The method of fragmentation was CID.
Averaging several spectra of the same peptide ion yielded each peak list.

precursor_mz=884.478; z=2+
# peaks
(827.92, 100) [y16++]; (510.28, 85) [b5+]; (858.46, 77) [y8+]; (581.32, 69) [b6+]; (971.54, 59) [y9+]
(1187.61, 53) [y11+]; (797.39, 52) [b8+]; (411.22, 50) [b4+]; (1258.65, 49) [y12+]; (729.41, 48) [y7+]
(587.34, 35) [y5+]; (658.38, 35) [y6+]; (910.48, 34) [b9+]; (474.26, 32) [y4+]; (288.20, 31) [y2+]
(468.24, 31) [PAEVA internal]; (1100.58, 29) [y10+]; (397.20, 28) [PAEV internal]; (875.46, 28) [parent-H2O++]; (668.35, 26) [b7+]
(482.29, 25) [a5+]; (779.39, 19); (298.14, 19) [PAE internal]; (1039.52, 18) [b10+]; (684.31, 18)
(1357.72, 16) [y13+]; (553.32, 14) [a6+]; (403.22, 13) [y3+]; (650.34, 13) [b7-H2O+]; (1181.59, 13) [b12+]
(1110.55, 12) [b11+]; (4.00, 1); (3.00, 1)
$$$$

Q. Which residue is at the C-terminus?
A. Arginine (R)

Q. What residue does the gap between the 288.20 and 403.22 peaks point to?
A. The interval measures 115.02 and matches aspartate (D), residue mass 115.03.

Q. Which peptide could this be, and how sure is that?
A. IPAEVASEIEAAIADLR (0.99)

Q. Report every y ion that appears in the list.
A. y2, y3, y4, y5, y6, y7, y8, y9, y10, y11, y12, y13 and y16.

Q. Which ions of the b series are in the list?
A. b4, b5, b6, b7, b8, b9, b10, b11 and b12.

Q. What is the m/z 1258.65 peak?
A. The ion at m/z 1258.65 is y12+, corresponding to the last 12 residues (ASEIEAAIADLR), charge 1+.

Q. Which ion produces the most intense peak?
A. m/z 827.92 = y16++; the last 16 residues (PAEVASEIEAAIADLR), charge 2+.